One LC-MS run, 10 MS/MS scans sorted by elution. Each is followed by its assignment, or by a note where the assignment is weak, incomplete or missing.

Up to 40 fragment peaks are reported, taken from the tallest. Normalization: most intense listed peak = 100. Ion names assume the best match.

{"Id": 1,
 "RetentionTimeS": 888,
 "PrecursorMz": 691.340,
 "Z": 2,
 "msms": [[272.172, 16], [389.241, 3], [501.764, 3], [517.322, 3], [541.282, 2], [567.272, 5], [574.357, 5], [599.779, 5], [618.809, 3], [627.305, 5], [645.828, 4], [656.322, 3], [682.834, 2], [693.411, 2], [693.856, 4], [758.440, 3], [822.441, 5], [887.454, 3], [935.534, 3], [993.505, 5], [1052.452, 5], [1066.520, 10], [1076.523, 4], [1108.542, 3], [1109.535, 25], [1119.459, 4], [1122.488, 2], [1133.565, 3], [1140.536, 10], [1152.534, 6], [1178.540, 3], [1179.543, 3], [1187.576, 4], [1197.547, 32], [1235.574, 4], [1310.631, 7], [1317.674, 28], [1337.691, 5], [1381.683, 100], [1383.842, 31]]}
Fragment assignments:
- 389.241: y3 +ELK
- 574.357: y4 +K[Carbamidomethyl]
- 822.441: y6 +TM[Oxidation]
- 1066.520: y8 +DE
- 1197.547: y9 +M
- 1310.631: y10 +L
- 1122.488: b9
- 1235.574: b10 +L
- 758.440: y6-CH4SO
- 1179.543: y9-H2O
- 682.834: parent-NH3(2+)
- 1381.683: parent
Sequence: ALMDETM[Oxidation]K[Carbamidomethyl]ELK (likely)

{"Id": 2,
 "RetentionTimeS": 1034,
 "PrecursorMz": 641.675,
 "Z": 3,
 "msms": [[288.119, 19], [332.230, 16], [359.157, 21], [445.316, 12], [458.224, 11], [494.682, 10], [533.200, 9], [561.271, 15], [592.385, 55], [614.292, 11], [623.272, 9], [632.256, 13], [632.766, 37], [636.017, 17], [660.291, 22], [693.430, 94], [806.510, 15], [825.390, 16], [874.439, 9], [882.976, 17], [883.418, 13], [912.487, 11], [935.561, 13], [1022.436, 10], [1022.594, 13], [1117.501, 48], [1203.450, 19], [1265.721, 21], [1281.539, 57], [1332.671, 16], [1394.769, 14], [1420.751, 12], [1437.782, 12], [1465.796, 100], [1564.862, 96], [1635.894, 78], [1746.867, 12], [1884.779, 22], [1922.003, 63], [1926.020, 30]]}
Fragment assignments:
- 332.230: y2 +K[Carbamidomethyl]K
- 445.316: y3 +I
- 592.385: y4 +F
- 693.430: y5 +T
- 806.510: y6 +I
- 935.561: y7 +E
- 1022.594: y8 +S
- 1265.721: y10 +KD
- 1394.769: y11 +E
- 1465.796: y12 +A
- 1564.862: y13 +V
- 1635.894: y14 +A
- 882.976: y15(2+) +E
- 288.119: b3 +TGE
- 359.157: b4 +A
- 458.224: b5 +V
- 1117.501: b11
- 883.418: b9-H2O
Sequence: TGEAVAEKDSEITFIK[Carbamidomethyl]K (likely); alternatively TGEAVAEKDSEITFIKK[Carbamidomethyl] (unlikely)
The peaks do not settle the modification site.

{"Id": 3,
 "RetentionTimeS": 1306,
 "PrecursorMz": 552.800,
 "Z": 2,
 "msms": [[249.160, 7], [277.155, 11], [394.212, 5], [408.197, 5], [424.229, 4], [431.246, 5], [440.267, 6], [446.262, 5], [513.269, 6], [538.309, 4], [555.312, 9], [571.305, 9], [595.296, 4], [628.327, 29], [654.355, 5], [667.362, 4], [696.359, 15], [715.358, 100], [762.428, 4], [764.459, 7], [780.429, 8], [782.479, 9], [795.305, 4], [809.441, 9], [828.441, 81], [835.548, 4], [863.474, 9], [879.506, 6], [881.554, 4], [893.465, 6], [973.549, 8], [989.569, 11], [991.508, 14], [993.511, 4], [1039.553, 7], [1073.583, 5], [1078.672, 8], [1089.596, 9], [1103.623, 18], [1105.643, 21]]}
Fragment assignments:
- 440.267: y4
- 571.305: y5 +M
- 628.327: y6 +G
- 715.358: y7 +S
- 828.441: y8 +I
- 991.508: y9 +Y
- 277.155: b2 +IY
- 249.160: a2
Sequence: IYISGMAPRP (confident)

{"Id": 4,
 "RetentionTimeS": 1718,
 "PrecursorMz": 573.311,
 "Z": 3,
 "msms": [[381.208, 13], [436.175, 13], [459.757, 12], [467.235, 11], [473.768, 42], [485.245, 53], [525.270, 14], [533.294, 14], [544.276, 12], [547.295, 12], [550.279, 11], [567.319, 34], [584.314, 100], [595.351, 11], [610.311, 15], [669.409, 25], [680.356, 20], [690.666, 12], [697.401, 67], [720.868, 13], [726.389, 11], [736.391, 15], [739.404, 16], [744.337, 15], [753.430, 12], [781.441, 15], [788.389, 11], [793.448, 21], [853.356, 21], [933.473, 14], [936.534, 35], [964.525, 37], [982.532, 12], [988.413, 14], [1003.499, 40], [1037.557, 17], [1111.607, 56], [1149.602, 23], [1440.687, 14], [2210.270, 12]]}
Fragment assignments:
- 736.391: y6
- 485.245: b4
- 584.314: b5 +V
- 697.401: b6 +L
- 982.532: b9 +TT[Dehydrated]T
- 1003.499: y9-H2O
- 467.235: b4-H2O
- 964.525: b9-H2O
- 720.868: b13-H2O(2+)
- 669.409: a6
Sequence: NRDVVLTT[Dehydrated]TFVDDIK (unlikely); alternatively NRDVVLT[Dehydrated]TTFVDDIK (unlikely); alternatively NRDVVLTTT[Dehydrated]FVDDIK (unlikely)
The peaks do not settle the modification site.

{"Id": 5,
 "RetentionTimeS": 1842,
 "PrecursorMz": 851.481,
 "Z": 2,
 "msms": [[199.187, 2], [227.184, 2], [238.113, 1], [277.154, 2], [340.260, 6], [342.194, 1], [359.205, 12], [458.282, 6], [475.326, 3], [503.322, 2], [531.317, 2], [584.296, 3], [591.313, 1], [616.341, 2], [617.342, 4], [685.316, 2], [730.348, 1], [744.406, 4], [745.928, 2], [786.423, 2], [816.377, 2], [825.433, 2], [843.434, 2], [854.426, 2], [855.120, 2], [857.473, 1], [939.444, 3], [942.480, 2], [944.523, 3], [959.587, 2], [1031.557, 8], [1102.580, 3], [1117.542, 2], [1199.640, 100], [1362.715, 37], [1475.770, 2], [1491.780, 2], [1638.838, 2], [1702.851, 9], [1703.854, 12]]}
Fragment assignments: no assignments
Sequence: no peptide assigned

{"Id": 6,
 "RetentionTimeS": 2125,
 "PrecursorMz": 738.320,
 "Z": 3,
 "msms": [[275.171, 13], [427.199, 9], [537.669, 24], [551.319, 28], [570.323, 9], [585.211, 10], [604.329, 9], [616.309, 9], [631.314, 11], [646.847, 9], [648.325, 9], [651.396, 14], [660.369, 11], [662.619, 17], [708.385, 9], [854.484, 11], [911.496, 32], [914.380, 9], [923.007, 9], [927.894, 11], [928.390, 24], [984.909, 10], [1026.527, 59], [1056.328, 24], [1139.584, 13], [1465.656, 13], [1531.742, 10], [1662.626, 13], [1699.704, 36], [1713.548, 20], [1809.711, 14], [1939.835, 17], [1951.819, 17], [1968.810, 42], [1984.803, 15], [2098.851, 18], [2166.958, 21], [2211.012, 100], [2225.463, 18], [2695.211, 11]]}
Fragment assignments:
- 275.171: y3 +AGK
- 551.319: y5 +YI
- 854.484: y8 +GFV
- 911.496: y9 +G
- 1026.527: y10 +D
- 927.894: y18(2+)
- 1968.810: y19 +N
- 984.909: y19(2+)
- 1662.626: b16
- 1951.819: y19-NH3
- 1056.328: b10-H2O
Sequence: IMNGEADAM[Oxidation]SLDGGFVYIAGK + a calcium ion in place of two protons (+37.947 Da) (site open) (possible)

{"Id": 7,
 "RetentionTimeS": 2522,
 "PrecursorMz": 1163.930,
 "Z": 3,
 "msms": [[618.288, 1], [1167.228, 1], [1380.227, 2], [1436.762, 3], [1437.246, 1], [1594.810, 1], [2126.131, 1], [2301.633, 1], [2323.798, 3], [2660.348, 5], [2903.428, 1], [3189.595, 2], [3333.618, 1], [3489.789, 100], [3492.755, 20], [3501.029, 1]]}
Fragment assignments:
- 2660.348: y24
- 1380.227: y25(2+) +V
- 1436.762: y26(2+) +I
- 618.288: b5
- 2903.428: b26
- 3489.789: parent
Sequence: DQFNLIVFSTEATQWRPSLVPASAEN[Deamidated]VNKAR (unlikely); alternatively DQFNLIVFSTEATQWRPSLVPASAENVN[Deamidated]KAR (unlikely); alternatively DQFNLIVFSTEATQ[Deamidated]WRPSLVPASAENVNKAR (unlikely)
The peaks do not settle the modification site.

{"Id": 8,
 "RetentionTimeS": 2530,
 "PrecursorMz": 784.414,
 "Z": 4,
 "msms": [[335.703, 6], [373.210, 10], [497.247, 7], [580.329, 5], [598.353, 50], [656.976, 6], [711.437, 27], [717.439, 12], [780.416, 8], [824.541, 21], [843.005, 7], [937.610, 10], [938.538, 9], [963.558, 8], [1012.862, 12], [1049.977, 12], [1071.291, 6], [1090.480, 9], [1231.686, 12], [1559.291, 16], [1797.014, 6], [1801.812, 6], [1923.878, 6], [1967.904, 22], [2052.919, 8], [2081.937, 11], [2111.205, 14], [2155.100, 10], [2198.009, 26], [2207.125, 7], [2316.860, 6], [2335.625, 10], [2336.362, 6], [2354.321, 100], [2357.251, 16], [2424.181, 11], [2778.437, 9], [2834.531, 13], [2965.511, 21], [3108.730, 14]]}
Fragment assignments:
- 373.210: y3 +PEK
- 598.353: y5 +PK
- 711.437: y6 +L
- 937.610: y8 +LI
- 2778.437: y24
- 1049.977: b19(2+)
- 2198.009: b20 +V
- 2424.181: b22 +LI
- 780.416: b8-H2O
- 2081.937: b19-NH3
Sequence: VAEGTQVLELPFKGDDITM[Oxidation]VLILPKPEK with a calcium ion in place of two protons (+37.947 Da); the site is not settled (unlikely)

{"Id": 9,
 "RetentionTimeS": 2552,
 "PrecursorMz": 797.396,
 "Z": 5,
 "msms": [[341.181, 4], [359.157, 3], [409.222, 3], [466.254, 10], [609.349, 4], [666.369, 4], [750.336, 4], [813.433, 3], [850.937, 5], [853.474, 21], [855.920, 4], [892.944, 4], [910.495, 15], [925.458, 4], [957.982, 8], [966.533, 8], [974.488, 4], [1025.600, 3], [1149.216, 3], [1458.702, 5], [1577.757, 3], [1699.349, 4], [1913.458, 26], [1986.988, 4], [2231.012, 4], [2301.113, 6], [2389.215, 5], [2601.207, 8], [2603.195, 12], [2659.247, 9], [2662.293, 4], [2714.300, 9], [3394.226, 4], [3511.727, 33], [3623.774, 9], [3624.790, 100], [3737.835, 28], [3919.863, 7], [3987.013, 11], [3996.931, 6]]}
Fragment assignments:
- 466.254: y3 +PH[Carbamidomethyl]R
- 666.369: y5 +SL
- 813.433: y6 +F
- 910.495: y7 +P
- 1577.757: y24(2+)
- 3511.727: y27 +DEL
- 3624.790: y28 +I
- 3737.835: y29 +I
- 341.181: b4-H2O
Sequence: ASSIIDELFQDRFFTREPQDTYHYLPFSLPH[Carbamidomethyl]R (possible)

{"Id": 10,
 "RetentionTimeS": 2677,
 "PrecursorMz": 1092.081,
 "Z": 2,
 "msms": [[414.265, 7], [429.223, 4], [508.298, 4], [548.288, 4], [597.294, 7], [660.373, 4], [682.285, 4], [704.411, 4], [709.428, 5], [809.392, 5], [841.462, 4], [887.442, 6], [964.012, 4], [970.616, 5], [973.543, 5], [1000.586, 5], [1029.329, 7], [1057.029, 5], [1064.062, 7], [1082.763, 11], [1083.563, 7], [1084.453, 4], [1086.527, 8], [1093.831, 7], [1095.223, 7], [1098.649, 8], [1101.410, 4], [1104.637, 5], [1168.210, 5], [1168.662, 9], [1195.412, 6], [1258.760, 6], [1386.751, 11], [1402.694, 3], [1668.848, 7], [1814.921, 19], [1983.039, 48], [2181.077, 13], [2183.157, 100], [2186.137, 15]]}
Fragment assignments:
- 414.265: y4
- 1000.586: y9
- 1168.662: y11 +AP
- 1386.751: y13 +SM
- 1814.921: y16 +PW[Dioxidation]L
- 1983.039: y18 +PA
- 1086.527: b10
- 1668.848: b15
- 1083.563: parent-NH3(2+)
- 2183.157: parent
Sequence: SLPAPW[Dioxidation]LSMAPVSWITPGLK (unlikely); alternatively SLPAPWLSM[Dioxidation]APVSWITPGLK (unlikely)
The peaks do not settle the modification site.

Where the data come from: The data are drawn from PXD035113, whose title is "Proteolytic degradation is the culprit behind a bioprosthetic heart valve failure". The sample under study is from Homo sapiens. Digestion: trypsin. The spectra were recorded on maXis.